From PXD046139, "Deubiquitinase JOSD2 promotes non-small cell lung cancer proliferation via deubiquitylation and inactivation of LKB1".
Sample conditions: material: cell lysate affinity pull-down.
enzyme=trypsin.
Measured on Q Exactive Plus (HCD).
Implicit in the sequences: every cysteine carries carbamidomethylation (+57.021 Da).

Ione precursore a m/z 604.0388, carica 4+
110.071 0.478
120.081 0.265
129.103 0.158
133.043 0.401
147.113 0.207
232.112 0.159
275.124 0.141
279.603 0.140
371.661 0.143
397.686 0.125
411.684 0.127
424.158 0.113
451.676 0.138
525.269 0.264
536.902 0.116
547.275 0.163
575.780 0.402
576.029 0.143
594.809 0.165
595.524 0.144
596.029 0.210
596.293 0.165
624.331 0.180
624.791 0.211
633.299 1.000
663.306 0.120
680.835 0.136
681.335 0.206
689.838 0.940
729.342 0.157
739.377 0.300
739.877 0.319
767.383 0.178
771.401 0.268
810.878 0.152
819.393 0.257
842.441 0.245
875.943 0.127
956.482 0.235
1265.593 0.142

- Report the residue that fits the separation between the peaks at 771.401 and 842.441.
  The gap comes to 71.040. The residue that fits is alanine (A), residue mass 71.037.

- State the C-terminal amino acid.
  K, lysine.

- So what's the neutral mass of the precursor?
  2412.126 Da, the result of (m/z minus 1.00728) times 4.

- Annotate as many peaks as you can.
  y1 +K 147.113
y5 525.269
y6 +V 624.331
y7 +F 771.401
y8 +A 842.441
y9 +N 956.482
y10(2+) +H 547.275
y11(2+) +G 575.780
y12 +N[Deamidated] 1265.593
y12(2+) 633.299
y13(2+) +L 689.838
y14(2+) +V 739.377
y15(2+) +C 819.393
y16(2+) +L 875.943
b13(2+) 729.342
y1-H2O 129.103
y12-NH3(2+) 624.791
y13-H2O(2+) 680.835
y13-NH3(2+) 681.335
y15-NH3(2+) 810.878
internal N[Deamidated]GHN 424.158
H immonium 110.071
F immonium 120.081
C(cam) immonium 133.043
y14(2+) 13C 739.877

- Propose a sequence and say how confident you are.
  1. NPENHALCVLN[Deamidated]GHNAFVSGSFK: 98%

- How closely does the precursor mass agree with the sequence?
  The theoretical m/z is 604.0393, which gives an error of -0.8 ppm.